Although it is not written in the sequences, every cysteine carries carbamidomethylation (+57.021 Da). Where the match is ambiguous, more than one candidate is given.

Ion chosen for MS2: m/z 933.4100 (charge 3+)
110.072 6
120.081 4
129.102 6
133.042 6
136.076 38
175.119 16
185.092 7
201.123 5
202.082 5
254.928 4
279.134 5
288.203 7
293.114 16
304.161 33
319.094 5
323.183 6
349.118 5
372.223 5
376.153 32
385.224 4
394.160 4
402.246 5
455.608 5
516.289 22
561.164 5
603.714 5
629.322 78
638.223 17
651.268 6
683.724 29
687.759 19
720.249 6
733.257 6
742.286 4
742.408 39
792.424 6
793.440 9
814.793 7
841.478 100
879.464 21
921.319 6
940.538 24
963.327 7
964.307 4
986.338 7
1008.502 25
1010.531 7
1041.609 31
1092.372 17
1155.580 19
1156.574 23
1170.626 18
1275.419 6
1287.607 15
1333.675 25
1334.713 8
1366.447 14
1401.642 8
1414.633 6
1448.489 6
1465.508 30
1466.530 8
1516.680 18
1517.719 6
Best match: DPNYDDDQENCVYETVVLPLDER
Confidence in the match: secure, 98%
Runners-up: none
Modifications: only the fixed ones
Calculated monoisotopic mass: 2797.2025 Da
Precursor mass error: +2.0 ppm
Explained intensity: 55%
Observed mass: 2797.208 Da
Residues the ladder does not order: D1-D6, D7-Q8, N10-C11, P19-D21
Fragment annotation: {"841.478": "y7", "629.322": "y5", "742.408": "y6", "136.076": "Y immonium", "304.161": "y2", "1041.609": "y9", "1465.508": "b12", "1333.675": "y11", "940.538": "y8", "1170.626": "y10", "1092.372": "b9", "293.114": "internal YE", "175.119": "y1", "1366.447": "b11", "963.327": "b8", "185.092": "a2", "1448.489": "b12-NH3", "720.249": "b6", "133.042": "C(cam) immonium", "201.123": "internal TV", "394.160": "internal YET"}

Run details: The sample is from Homo sapiens. Sample conditions: fraction: 09. Proteins were proteolysed with trypsin. The experiment used HCD for fragmentation.